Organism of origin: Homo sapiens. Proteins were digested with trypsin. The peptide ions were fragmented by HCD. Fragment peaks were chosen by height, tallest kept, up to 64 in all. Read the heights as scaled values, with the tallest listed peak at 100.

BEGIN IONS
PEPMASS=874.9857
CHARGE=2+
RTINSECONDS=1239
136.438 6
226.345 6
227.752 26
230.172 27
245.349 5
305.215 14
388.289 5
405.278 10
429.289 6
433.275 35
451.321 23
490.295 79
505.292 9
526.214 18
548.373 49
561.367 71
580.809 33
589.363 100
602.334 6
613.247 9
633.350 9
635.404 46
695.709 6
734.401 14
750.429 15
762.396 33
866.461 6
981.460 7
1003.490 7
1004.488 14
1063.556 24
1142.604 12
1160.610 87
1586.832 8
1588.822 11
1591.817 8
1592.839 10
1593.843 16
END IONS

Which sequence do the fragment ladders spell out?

The precursor m/z of 874.9857 at charge 2+ translates to a neutral mass of 1747.957 Da.

From a start of water plus a proton (19.018), the y ions read from the C-terminal end:
y1 451.321: +432.303 = K(+304.21)
y2 548.373: +97.052 = P
y3 635.404: +87.031 = S
y4 750.429: +115.025 = D
y(n) 1063.556: +313.127 = a stretch that the mass alone does not identify
y(n) 1160.610: +97.054 = P
From the last y ion to the whole peptide (MH+): 588.35 = a mass that would fit F + H, or Q + R, after taking off the terminal +304.21

b series from the N-terminal end, starting value H+ (1.007):
b1 433.275: +432.268 = Q with the terminal +304.21
b2 490.295: +57.020 = G
b3 589.363: +99.068 = V

These singly charged ions give only part of the sequence: [+304.2071]-QGVP{313.127}DSPK[+304.2071].

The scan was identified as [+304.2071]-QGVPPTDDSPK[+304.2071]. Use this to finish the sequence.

PTD accounts for the 313.127 gap (calc. 313.127).
The whole peptide comes to 1747.960 Da, against 1747.957 measured.

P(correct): 0.99
What each peak is:
451.321: y1+ +K[+304.2071]
548.373: y2+ +P
635.404: y3+ +S
750.429: y4+ +D
1063.556: y7+ +PTD
1160.610: y8+ +P
580.809: y8++
433.275: b1+ +[+304.2071]-Q
490.295: b2+ +G
589.363: b3+ +V
1142.604: y8-H2O+
405.278: a1+
561.367: a3+
526.214: int PPTDD
613.247: int PPTDDS
305.215: cleaved tag